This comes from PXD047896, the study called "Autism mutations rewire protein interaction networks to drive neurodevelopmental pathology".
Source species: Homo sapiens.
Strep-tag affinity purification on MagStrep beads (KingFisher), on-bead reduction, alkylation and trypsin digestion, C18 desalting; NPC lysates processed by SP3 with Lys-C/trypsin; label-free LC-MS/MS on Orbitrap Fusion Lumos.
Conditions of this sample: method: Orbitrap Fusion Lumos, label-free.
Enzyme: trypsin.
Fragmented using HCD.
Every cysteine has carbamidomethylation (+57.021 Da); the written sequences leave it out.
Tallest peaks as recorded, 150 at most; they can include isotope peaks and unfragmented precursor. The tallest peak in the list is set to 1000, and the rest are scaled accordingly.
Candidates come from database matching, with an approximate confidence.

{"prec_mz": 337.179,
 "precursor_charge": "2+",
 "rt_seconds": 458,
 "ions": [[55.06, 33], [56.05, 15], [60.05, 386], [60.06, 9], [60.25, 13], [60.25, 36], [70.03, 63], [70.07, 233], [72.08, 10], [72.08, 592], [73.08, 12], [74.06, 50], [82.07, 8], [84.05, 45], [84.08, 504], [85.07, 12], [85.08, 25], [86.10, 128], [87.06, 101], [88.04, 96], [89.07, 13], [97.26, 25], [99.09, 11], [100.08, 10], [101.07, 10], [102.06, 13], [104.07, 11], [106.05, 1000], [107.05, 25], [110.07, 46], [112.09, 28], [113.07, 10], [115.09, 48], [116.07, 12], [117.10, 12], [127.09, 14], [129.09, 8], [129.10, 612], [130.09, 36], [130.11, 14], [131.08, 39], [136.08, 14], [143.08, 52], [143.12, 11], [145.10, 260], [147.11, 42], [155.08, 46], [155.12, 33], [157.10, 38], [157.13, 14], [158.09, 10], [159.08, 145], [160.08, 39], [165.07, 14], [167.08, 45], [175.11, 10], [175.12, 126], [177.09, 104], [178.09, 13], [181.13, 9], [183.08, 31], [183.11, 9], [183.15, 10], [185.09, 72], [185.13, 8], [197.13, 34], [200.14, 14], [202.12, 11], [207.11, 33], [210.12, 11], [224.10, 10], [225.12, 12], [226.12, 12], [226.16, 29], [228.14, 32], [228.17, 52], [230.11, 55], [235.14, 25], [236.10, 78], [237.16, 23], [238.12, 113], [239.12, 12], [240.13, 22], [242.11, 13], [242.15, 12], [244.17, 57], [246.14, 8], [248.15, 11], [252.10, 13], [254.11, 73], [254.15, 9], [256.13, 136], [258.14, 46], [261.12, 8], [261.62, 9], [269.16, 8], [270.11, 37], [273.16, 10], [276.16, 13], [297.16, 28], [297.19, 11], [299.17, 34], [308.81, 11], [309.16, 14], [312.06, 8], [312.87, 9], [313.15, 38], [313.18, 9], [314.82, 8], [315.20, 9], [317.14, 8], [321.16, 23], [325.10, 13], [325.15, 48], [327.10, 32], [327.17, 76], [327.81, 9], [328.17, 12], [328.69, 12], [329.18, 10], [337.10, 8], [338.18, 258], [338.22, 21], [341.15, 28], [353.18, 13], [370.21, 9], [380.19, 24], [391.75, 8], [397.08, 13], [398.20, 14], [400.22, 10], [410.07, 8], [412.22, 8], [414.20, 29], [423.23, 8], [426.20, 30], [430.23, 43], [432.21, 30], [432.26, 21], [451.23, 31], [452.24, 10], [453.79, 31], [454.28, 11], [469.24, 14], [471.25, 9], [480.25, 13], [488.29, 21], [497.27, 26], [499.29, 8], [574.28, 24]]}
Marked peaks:
147.11 y1 +K
276.16 y2 +E
258.14 y5^2 +PAA
159.08 b2 +SA
256.13 b3 +P
327.17 b4 +A
398.20 b5 +A
129.10 y1-H2O
130.09 y1-NH3
329.18 y3-H2O
400.22 y4-H2O
497.27 y5-H2O
238.12 b3-H2O
309.16 b4-H2O
380.19 b5-H2O
60.05 a1
131.08 a2
228.14 a3
299.17 a4
370.21 a5
328.17 p-H2O^2
70.07 imm. P
84.05 imm. E-H2O
84.08 imm. K-NH3
102.06 imm. E
85.08 imm. K-NH3 isotope
130.11 y1-H2O isotope
160.08 b2 isotope
239.12 b3-H2O isotope
Plausible peptides:
  SAPAAEK (prob. 0.90)
Modifications: none | Chemical formula: C28H48N8O11 | Cleavages seen: 5 of 6 | Source protein: GATA zinc finger domain-containing protein 1 (GATAD1, Q8WUU5) | Location: 102-108 | Taxon: Homo sapiens | Stretches of unproven order: S1-A2